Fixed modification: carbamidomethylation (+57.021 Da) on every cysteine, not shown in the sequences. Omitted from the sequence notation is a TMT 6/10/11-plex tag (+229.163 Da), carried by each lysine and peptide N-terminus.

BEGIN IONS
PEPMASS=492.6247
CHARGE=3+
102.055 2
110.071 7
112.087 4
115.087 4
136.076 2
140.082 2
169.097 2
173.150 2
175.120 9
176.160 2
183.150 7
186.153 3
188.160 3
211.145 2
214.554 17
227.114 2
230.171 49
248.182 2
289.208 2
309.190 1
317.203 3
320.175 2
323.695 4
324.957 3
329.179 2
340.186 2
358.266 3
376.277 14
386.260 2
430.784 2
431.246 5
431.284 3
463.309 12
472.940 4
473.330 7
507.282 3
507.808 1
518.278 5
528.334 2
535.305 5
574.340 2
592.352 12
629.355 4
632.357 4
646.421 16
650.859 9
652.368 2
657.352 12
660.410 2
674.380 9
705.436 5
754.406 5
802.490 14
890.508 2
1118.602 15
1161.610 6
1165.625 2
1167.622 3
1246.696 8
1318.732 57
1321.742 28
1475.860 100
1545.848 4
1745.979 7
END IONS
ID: SNSRPLESK, probability 0.99
Modifications: only the fixed ones | Error: +0.9 ppm | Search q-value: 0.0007 | Species: Homo sapiens | Observed mass: 1474.852 Da
Assignments: 102.055 is imm. E; 112.087 is imm. R-NH3; 230.171 is whole tag; 289.208 is a1+; 317.203 is b1+; 329.179 is b4-NH3++; 358.266 is y1-H2O+; 376.277 is y1+; 431.246 is b2+; 463.309 is y2+; 507.282 is b7++; 518.278 is b3+; 574.340 is y3-H2O+; 592.352 is y3+; 657.352 is b4-NH3+; 674.380 is b4+; 705.436 is y4+; 754.406 is b5-NH3+; 802.490 is y5+; 1475.860 is precursor+

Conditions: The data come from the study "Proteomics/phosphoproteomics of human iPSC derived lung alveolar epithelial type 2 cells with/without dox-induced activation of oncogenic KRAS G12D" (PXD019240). The material is from Homo sapiens. The sample: strain: iPSC line with NKX2-1 GFP and SFTPC tdTomato reporters; material: iPSC-derived alveolar epithelial type 2 cells; genotype: doxycycline-inducible KRAS G12D in AAVS1; extract: whole proteome; tmt mix: doxycycline vs vehicle. Digestion: trypsin. Instrument used: Q Exactive HF-X. Peaks come from MaxQuant's processed lists, in which most multiply charged fragments are given as 1+.